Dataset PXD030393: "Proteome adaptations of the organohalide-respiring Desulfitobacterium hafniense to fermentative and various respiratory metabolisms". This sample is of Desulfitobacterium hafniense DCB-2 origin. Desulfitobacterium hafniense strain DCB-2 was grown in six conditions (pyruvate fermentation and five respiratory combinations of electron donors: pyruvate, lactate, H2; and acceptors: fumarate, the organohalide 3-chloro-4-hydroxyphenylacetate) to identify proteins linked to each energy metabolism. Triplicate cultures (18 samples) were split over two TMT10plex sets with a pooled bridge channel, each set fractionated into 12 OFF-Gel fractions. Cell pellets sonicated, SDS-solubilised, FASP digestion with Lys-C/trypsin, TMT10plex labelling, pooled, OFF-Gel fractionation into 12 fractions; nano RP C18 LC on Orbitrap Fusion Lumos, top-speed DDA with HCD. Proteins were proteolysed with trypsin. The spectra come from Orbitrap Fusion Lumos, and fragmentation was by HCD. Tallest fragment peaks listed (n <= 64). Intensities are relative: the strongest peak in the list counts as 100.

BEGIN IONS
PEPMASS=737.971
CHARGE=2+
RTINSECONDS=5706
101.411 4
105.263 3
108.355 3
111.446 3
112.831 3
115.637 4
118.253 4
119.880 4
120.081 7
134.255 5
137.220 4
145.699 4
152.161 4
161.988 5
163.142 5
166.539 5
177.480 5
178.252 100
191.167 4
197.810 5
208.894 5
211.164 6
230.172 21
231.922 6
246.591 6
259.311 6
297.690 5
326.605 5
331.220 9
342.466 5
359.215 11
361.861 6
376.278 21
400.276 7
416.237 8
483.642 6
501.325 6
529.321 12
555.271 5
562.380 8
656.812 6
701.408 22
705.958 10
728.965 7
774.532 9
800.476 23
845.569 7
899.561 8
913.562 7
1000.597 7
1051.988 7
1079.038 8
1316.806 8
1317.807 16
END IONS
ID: (tmt)-EGLTAVISVK(tmt), 99%
Modified residues: a TMT 6/10/11-plex tag on the N-terminus and a TMT 6/10/11-plex tag on K10
Elemental formula: C61[13C]8H121N13[15N]2O19
Monoisotopic mass: 1473.9172 Da
Share of listed intensity explained: 36%
Cleavages seen: 9 of 9
From protein: DNA gyrase subunit B (gyrB, B8FXX0)
Location: 328-337
Stretches of unproven order: none
Ion assignments:
whole tag: 230.172
a1: 331.220
b1: 359.215
y1: 376.278
b2: 416.237
a3: 501.325
b3: 529.321
y3: 562.380
b5: 701.408
precursor-H2O 2+: 728.965
y5: 774.532
b6: 800.476
y6: 845.569
b7: 913.562
b8: 1000.597